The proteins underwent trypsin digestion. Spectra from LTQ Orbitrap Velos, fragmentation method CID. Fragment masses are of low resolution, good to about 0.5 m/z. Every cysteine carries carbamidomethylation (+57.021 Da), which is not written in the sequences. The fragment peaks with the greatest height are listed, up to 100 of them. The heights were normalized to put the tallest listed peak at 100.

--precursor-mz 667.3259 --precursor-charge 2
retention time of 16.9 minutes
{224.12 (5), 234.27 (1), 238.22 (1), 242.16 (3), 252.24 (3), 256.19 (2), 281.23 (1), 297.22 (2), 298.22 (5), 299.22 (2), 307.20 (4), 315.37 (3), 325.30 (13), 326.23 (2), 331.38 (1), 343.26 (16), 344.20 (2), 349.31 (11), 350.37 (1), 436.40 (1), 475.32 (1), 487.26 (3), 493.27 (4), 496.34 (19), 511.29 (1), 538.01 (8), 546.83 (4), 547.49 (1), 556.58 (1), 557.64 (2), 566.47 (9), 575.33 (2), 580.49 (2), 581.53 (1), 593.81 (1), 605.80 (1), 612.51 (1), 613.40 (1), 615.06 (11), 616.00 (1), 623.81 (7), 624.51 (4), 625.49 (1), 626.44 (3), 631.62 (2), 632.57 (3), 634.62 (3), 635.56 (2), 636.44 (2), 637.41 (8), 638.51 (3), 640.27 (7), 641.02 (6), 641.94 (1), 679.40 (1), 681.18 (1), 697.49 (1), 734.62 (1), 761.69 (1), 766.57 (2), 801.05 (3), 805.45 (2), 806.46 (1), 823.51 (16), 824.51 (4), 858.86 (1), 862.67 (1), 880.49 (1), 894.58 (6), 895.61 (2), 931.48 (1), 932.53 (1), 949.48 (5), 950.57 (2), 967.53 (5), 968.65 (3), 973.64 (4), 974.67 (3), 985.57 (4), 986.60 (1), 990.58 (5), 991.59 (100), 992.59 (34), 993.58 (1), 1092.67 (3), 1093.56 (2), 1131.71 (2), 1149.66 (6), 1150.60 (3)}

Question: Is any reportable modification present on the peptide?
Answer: Yes, it is modified: a heavy SILAC label on K15.

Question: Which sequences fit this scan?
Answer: {"SPGTPAGEGSGSPPK(+8)": "99%"}

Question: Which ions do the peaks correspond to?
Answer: 224.12 [b3-H2O], 242.16 [b3], 252.24 [y2], 315.37 [a4], 325.30 [b4-H2O], 343.26 [b4], 349.31 [y3], 350.37 [y3 13C], 496.34 [y11 2+], 538.01 [y12-H2O 2+], 546.83 [y12 2+], 566.47 [y13-H2O 2+], 615.06 [y14-H2O 2+], 637.41 [y7], 638.51 [y7 13C], 766.57 [y8], 823.51 [y9], 824.51 [y9 13C], 894.58 [y10], 895.61 [y10 13C], 967.53 [b12-H2O], 968.65 [b12-H2O 13C], 973.64 [y11-H2O], 974.67 [y11-H2O 13C], 985.57 [b12], 986.60 [b12 13C], 991.59 [y11], 992.59 [y11 13C], 1092.67 [y12], 1093.56 [y12 13C], 1131.71 [y13-H2O], 1149.66 [y13], 1150.60 [y13 13C]